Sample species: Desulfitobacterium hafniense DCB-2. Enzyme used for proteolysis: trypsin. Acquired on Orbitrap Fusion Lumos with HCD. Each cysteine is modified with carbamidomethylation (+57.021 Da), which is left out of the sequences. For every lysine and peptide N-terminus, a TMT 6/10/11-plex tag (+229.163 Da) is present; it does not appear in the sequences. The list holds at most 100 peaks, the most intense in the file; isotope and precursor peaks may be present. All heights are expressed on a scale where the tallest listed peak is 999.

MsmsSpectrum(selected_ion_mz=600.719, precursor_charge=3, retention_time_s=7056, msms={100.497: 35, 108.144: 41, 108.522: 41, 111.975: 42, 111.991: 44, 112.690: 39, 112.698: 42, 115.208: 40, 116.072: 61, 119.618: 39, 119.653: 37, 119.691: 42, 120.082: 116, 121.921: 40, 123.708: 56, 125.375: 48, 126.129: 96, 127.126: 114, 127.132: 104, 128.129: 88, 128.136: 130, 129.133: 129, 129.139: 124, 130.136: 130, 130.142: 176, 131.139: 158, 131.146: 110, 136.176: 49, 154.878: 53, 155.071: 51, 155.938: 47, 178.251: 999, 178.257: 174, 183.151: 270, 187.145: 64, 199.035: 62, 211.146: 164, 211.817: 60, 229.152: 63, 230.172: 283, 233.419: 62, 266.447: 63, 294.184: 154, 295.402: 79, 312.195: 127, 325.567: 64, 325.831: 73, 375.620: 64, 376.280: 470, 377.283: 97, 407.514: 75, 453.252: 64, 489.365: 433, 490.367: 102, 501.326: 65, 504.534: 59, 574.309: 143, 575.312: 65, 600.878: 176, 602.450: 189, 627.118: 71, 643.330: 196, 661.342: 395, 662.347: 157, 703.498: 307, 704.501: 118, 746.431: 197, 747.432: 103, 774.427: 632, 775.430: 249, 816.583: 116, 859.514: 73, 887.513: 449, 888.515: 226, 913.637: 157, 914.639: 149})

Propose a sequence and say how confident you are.
* SQESILPLTLLK: 99%

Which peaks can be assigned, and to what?
126.13 (reporter ion); 127.13 (reporter ion); 127.13 (reporter ion); 128.13 (reporter ion); 128.14 (reporter ion); 129.13 (reporter ion); 129.14 (reporter ion); 130.14 (reporter ion); 130.14 (reporter ion); 131.14 (reporter ion); 131.15 (reporter ion); 183.15 (internal LP-28); 211.15 (internal LP); 230.17 (intact tag); 294.18 (internal PLT-18); 312.20 (internal PLT); 376.28 (y1); 377.28 (y1 M+1); 489.37 (y2); 490.37 (y2 M+1); 574.31 (b3); 575.31 (b3 M+1); 602.45 (y3); 643.33 (b4-18); 661.34 (b4); 662.35 (b4 M+1); 703.50 (y4); 704.50 (y4 M+1); 746.43 (a5); 747.43 (a5 M+1); 774.43 (b5); 775.43 (b5 M+1); 816.58 (y5); 859.51 (a6); 887.51 (b6); 888.52 (b6 M+1); 913.64 (y6); 914.64 (y6 M+1)

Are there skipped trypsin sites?
None.

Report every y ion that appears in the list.
y1, y2, y3, y4, y5 and y6.

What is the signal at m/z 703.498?
The ion at m/z 703.498 is y4, corresponding to the last 4 residues (TLLK), charge 1+.